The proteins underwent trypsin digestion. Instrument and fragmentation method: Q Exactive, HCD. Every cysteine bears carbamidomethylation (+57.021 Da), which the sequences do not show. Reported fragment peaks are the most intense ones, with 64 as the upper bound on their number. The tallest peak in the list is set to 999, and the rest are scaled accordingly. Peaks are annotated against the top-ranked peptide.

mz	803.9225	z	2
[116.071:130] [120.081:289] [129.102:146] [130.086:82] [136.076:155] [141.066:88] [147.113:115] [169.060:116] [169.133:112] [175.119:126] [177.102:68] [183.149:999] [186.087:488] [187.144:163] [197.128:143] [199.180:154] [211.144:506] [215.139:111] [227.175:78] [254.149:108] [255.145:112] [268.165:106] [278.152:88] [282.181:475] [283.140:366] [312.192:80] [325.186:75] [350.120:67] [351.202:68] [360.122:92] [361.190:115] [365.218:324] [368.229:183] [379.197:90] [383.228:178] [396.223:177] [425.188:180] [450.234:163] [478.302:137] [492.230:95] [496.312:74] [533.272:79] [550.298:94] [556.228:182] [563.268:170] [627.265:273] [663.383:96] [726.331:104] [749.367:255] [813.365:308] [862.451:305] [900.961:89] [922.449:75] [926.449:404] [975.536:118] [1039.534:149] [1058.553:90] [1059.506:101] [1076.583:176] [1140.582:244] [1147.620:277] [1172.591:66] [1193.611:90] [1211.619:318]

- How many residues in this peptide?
  Number of residues: 15.

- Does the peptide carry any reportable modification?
  Yes (oxidation on M13).

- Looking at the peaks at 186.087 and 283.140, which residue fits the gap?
  Difference 97.053, in line with proline (P) (residue mass 97.053).

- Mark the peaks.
  147.113 y1 +K; 278.152 y2 +M; 425.188 y3 +M[Oxidation]; 556.228 y4 +M; 627.265 y5 +A; 726.331 y6 +V; 813.365 y7 +S; 926.449 y8 +L; 1039.534 y9 +I; 1140.582 y10 +T; 1211.619 y11 +A; 186.087 b2 +AN; 283.140 b3 +P; 396.223 b4 +I; 129.102 y1-H2O; 130.086 y1-NH3; 361.190 y3-CH4SO; 492.230 y4-CH4SO; 563.268 y5-CH4SO; 749.367 y7-CH4SO; 862.451 y8-CH4SO; 975.536 y9-CH4SO; 1076.583 y10-CH4SO; 1147.620 y11-CH4SO; 1193.611 y11-H2O; 169.060 b2-NH3; 379.197 b4-NH3; 450.234 b5-NH3; 550.298 b6-H2O; 663.383 b7-H2O; 255.145 a3; 368.229 a4; 282.181 PIA internal; 325.186 NPI internal; 350.120 AMM[Oxidation] internal; 383.228 PIAT internal; 496.312 PIATI internal

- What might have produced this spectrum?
  ANPIATILSVAMM[Oxidation]MK
Probability correct: 0.85
Alternative assignments: ANPIATILSVAMMM[Oxidation]K [0.05]
The peaks do not settle the modification site.

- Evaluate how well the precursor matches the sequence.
  The error is +0.7 ppm, given a calculated m/z of 803.9219.

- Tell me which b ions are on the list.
  b2, b3 and b4.

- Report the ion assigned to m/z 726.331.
  Peak at m/z 726.331, assigned y6: the last 6 residues (VAMMMK), charge 1+.